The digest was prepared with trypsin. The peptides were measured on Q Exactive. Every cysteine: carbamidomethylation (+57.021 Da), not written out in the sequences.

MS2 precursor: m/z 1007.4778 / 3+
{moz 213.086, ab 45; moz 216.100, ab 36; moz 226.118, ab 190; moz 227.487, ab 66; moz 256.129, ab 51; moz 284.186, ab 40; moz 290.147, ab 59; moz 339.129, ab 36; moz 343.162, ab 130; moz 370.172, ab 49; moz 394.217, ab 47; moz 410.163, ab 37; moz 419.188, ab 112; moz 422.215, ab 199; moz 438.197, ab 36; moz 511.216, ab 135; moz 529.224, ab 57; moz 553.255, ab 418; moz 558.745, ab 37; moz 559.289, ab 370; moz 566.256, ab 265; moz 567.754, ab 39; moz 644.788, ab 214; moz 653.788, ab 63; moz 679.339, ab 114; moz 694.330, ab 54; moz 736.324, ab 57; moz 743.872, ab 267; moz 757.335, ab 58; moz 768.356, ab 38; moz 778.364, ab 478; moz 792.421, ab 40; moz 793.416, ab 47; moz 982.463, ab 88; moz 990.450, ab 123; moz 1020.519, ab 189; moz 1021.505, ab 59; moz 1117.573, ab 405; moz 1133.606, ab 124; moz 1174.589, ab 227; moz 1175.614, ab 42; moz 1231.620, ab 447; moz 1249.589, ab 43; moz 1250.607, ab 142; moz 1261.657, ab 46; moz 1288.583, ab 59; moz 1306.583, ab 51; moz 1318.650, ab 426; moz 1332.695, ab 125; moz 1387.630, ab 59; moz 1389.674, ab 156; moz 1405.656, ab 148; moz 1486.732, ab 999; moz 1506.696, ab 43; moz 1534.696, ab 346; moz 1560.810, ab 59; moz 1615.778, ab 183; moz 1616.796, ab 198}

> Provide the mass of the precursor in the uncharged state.
The value is 3019.412 Da, the product of (m/z − 1.00728) and 3.

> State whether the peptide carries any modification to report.
No reportable modification.

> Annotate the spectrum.
y2 290.147
y3 419.188
y4 566.256
y5 679.339
y6 792.421
y8 1020.519
y9 1117.573
y9 2+ 559.289
y10 1174.589
y11 1231.620
y12 1318.650
y13 1389.674
y14 1486.732
y14 2+ 743.872
y15 1615.778
b5 422.215
b6 553.255
b8 778.364
b10 990.450
b12 2+ 567.754
b14 1306.583
b14 2+ 653.788
b15 1405.656
b16 1534.696
b12-H2O 2+ 558.745
b14-H2O 1288.583
b14-H2O 2+ 644.788
b15-H2O 1387.630
b15-H2O 2+ 694.330
a5 394.217
a16 1506.696
int PD 213.086
int GSA 216.100
int PQ 226.118
int PAS 256.129
int PASGG 370.172
int PQPD 438.197
int PDGSAT 529.224

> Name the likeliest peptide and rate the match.
AGHGVMPQPDGSATVEPASGGPPMLLFEDR
Estimated probability: 99%

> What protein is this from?
Lipoprotein (MXAN_2563, Q1D991), residues 211 to 240.